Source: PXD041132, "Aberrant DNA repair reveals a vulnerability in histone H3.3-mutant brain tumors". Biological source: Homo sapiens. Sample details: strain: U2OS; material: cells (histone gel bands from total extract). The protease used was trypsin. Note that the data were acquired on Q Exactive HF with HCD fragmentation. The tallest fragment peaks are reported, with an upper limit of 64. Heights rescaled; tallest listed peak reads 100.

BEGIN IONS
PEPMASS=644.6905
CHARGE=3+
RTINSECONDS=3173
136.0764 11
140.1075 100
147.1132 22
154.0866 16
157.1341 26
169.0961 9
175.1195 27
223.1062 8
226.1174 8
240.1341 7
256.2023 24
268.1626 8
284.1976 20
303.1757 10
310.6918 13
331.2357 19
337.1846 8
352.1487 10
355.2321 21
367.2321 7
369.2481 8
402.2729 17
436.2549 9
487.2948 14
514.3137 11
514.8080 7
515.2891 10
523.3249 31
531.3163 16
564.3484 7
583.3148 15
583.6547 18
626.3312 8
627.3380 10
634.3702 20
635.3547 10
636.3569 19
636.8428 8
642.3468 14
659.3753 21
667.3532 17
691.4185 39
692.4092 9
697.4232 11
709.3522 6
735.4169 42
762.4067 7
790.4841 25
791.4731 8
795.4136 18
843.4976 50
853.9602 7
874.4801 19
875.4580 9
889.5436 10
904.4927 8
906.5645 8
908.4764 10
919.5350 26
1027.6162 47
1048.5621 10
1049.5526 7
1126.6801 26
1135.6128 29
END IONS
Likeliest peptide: ALPQSK[Propionyl]ETLLQSYNKR
Probability: 35%
Also possible: something else, 65%
Neutral mass: 1931.050 Da
Fragment annotation:
imm(Y)	136.0764
a2+	157.1341
y1+	175.1195
y14+++	583.3148
y14+++ M+1	583.6547
y5+	667.3532
y6+	795.4136
y14++	874.4801